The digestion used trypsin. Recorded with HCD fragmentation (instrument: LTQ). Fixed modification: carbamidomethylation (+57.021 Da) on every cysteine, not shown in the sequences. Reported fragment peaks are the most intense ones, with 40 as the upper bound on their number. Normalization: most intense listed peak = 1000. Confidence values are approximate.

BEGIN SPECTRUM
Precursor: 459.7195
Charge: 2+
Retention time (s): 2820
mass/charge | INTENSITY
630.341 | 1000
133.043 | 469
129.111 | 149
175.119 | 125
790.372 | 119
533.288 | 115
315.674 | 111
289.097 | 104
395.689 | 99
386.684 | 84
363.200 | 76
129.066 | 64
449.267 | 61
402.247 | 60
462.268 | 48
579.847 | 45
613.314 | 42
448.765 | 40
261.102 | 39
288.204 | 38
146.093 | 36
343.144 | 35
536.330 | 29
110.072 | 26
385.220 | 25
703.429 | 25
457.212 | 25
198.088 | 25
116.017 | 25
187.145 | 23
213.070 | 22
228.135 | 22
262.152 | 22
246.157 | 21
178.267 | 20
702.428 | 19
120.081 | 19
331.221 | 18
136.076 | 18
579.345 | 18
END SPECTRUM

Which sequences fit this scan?
1. GACPMNIR (prob. 0.99)

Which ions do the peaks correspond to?
129.066 [b2], 133.043 [imm C(cam)], 175.119 [y1], 228.135 [internal NI], 261.102 [a3], 288.204 [y2], 289.097 [b3], 315.674 [y5^2+], 343.144 [internal PMN], 385.220 [y3-17], 395.689 [y6^2+], 402.247 [y3], 533.288 [y4], 613.314 [y5-17], 630.341 [y5], 790.372 [y6]

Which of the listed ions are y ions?
y1, y2, y3, y4, y5 and y6.